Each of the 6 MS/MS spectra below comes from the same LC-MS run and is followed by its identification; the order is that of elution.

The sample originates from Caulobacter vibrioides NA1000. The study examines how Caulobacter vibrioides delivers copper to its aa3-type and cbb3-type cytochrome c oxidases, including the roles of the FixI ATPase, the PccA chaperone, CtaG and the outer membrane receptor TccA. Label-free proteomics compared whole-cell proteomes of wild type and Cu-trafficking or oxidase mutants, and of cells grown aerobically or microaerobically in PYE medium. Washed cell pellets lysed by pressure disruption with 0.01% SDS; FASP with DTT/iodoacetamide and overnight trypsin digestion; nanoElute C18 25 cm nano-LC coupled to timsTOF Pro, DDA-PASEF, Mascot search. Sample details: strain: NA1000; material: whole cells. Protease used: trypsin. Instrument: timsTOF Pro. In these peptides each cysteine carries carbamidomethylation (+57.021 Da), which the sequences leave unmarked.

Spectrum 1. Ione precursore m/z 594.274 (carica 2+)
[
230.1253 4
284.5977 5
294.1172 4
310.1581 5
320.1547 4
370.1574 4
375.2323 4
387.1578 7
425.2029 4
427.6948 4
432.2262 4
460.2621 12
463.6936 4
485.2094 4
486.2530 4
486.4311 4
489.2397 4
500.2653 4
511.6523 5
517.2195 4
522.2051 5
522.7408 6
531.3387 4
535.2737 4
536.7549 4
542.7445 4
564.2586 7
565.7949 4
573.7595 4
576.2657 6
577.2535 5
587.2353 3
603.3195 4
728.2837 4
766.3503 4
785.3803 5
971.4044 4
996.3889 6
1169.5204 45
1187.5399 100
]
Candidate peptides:
1. DRDPEDERR, 90%
Share of listed intensity explained: 42%; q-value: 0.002; Measured neutral mass: 1186.533 Da; Order not shown by the fragments: R2-D3, P4-D6, E7-R9
Fragment ions: 460.26: y3 +ERR; 536.75: y8 2+; 387.16: b3 +DRD; 728.28: b6 +PED; 996.39: b8-NH3; 1187.54: precursor

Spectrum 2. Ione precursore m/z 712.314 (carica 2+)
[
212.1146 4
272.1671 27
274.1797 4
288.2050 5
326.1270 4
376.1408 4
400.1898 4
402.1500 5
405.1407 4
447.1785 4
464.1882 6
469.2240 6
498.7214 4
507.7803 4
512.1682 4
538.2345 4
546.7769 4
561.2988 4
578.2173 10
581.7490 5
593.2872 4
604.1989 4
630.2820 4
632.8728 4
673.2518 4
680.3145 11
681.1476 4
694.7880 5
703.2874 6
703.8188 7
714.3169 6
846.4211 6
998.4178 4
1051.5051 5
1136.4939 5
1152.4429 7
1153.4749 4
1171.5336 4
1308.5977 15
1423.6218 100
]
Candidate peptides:
1. DHGHMLAAGM[Oxidation]DPR, 90%
Share of listed intensity explained: 58%; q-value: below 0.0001; Measured neutral mass: 1422.613 Da; Order not shown by the fragments: G3-H4, L6-D11, P12-R13
Fragment ions: 272.17: y2 +PR; 846.42: y8; 1171.53: y11 +GHM; 1308.60: y12 +H; 447.18: b4; 578.22: b5 +M; 1152.44: b11; 680.31: precursor-CH4SO 2+; 1423.62: precursor; 326.13: internal GHM

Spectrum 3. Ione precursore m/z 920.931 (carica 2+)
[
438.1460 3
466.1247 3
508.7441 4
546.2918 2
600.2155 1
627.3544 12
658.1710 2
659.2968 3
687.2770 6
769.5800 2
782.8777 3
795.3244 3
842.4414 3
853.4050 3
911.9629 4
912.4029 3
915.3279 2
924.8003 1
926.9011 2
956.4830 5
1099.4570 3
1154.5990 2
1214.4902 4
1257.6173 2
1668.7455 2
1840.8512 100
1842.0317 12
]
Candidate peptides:
1. TGDHFEPTDVDPQVQR, 90%
Share of listed intensity explained: 71%; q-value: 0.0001; Measured neutral mass: 1839.847 Da; Order not shown by the fragments: T1-E6, P7-T8, D9-V10, P12-R16
Fragment ions: 627.35: y5; 956.48: y8 +DVD; 1154.60: y10 +PT; 687.28: b6; 1099.46: b10; 1214.49: b11 +D; 912.40: precursor-NH3 2+; 1840.85: precursor

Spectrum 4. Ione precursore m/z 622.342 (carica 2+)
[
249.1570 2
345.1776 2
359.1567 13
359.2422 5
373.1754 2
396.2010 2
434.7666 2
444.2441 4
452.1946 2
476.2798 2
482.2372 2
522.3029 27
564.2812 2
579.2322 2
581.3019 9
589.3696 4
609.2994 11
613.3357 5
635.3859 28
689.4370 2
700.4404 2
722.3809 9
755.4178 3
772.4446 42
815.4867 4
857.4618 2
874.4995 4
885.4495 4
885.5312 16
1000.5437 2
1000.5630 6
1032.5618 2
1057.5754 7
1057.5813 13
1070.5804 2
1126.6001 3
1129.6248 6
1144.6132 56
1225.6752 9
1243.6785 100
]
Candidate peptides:
1. VSGDLHLYIAR, 99%
Share of listed intensity explained: 84%; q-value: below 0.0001; Measured neutral mass: 1242.669 Da; Order not shown by the fragments: I9-R11
Fragment ions: 359.24: y3 +IAR; 522.30: y4 +Y; 635.39: y5 +L; 772.44: y6 +H; 885.53: y7 +L; 1000.56: y8 +D; 1057.58: y9 +G; 1144.61: y10 +S; 359.16: b4; 609.30: b6 +LH; 722.38: b7 +L; 885.45: b8 +Y; 755.42: y6-NH3; 1126.60: y10-H2O; 581.30: a6; 613.34: precursor-H2O 2+; 1243.68: precursor; 373.18: internal SGDL

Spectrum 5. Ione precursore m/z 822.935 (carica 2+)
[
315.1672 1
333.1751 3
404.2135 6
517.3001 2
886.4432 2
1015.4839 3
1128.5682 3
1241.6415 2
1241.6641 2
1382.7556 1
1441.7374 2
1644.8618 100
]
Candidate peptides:
1. GIVVMRDDEIIAEGK, 90%
Share of listed intensity explained: 98%; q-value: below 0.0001; Measured neutral mass: 1643.855 Da; Order not shown by the fragments: G1-D8, G14-K15
Fragment ions: 333.18: y3 +EGK; 404.21: y4 +A; 517.30: y5 +I; 886.44: b8; 1015.48: b9 +E; 1128.57: b10 +I; 1241.66: b11 +I; 1441.74: b13 +AE; 315.17: y3-H2O; 1644.86: precursor

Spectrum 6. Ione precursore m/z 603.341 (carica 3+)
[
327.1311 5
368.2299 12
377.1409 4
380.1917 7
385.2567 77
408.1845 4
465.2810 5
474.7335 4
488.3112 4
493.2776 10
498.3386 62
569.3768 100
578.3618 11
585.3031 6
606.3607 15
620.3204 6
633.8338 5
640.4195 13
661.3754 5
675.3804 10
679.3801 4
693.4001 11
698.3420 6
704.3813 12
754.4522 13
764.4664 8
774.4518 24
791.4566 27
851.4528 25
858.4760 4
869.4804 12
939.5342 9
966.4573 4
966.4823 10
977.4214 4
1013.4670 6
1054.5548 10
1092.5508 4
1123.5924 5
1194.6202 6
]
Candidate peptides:
1. LLEHLSVFDNAALPLR, 99%
Share of listed intensity explained: 71%; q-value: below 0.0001; Measured neutral mass: 1807.001 Da; Order not shown by the fragments: L1-H4, V7-F8, P14-R16
Fragment ions: 385.26: y3 +PLR; 498.34: y4 +L; 569.38: y5 +A; 640.42: y6 +A; 754.45: y7 +N; 869.48: y8 +D; 493.28: b4; 606.36: b5 +L; 693.40: b6 +S; 939.53: b8 +VF; 1054.55: b9 +D; 620.32: b11 2+ +NA; 368.23: y3-NH3; 675.38: b6-H2O; 774.45: b7-H2O; 465.28: a4; 578.36: a5; 380.19: internal LEH
Probably co-isolated: GALDFTDLIDK (2+, m/z 604.31): 488.31: y4; 704.38: y6; 851.45: y7; 966.48: y8